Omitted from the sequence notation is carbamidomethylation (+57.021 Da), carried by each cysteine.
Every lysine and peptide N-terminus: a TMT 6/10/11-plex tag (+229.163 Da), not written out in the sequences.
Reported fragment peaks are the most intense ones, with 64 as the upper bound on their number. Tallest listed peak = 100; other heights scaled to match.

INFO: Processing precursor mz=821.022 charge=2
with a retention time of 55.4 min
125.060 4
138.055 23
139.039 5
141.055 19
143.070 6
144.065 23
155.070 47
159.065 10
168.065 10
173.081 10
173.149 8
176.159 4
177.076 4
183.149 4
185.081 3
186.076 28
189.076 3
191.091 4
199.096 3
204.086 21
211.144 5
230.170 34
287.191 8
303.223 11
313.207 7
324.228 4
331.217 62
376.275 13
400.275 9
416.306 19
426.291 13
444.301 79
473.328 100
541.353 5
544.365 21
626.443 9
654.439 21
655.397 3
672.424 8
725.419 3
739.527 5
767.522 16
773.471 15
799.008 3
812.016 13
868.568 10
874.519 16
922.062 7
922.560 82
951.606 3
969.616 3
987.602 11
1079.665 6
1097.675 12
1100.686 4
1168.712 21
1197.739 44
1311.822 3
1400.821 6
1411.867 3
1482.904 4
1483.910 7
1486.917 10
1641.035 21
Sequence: TLPILTTQAPK (0.99)
Backbone bonds with an ion: 10 of 10
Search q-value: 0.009
Organism: Homo sapiens
Order not fixed by the main ion series: none
Fragment matches:
183.149: int. LP-28
211.144: int. LP
230.170: intact tag
303.223: a_1
324.228: int. LPI
331.217: b_1
376.275: y_1
416.306: a_2
426.291: b_2-18
444.301: b_2
473.328: y_2
541.353: b_3
544.365: y_3
626.443: a_4
654.439: b_4
655.397: y_4-17
672.424: y_4
739.527: a_5
767.522: b_5
773.471: y_5
812.016: parent-18^2
868.568: b_6
874.519: y_6
951.606: b_7-18
969.616: b_7
987.602: y_7
1079.665: b_8-18
1097.675: b_8
1100.686: y_8
1168.712: b_9
1197.739: y_9
1641.035: parent

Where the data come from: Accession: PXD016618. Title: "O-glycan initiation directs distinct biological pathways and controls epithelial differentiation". The sample derives from Homo sapiens. Digest: trypsin.